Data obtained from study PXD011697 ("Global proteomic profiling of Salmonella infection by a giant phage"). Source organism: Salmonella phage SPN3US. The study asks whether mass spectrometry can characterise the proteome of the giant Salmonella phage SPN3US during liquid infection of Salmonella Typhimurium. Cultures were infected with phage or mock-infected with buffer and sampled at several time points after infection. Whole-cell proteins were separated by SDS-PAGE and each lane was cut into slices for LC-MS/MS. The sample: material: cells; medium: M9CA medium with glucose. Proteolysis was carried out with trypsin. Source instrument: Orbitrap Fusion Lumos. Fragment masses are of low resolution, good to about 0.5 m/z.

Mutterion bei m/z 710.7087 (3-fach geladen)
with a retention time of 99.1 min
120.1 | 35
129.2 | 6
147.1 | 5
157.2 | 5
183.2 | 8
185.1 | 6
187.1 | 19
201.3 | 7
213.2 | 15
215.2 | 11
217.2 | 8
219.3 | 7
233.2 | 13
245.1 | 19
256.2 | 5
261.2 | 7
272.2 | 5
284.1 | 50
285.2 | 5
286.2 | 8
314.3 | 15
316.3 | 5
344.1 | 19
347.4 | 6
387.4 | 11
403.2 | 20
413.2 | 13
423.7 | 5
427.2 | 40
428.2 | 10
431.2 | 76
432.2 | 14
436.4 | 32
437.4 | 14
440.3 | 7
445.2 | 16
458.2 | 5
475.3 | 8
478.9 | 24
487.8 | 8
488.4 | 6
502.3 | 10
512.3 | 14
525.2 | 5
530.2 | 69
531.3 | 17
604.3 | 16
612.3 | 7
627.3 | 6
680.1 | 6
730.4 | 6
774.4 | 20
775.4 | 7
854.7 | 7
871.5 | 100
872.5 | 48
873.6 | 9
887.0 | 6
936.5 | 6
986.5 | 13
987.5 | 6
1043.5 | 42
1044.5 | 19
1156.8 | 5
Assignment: [+26.0157]-EGAFVPFVTLGDPGIEQSLK
Confidence: 85%
Modifications: an acetaldehyde adduct on the N-terminus
Theoretical neutral mass: 2129.1045 Da
Mass error: -0.1 ppm
Intensity explained: 67%
Cleavages seen: 14 of 19
Measured neutral mass: 2129.104 Da
Residues the ladder does not order: E1-G2, F7-T9, G14-I15, S18-L19
Annotation: 871.5 [y8], 431.2 [b4], 530.2 [b5], 284.1 [b3], 872.5 [y8 isotope], 1043.5 [y10], 120.1 [imm. F], 436.4 [y8²⁺], 403.2 [a4], 774.4 [y7], 1044.5 [y10 isotope], 531.3 [b5 isotope], 604.3 [y5], 213.2 [b2], 314.3 [b6²⁺], 432.2 [b4 isotope], 512.3 [b5-H2O], 986.5 [y9], 413.2 [b4-H2O], 502.3 [a5], 475.3 [y4], 775.4 [y7 isotope], 987.5 [y9 isotope], 185.1 [a2], 347.4 [y3], 627.3 [b6], 458.2 [y4-NH3], 1156.8 [y11], 256.2 [a3], 147.1 [y1]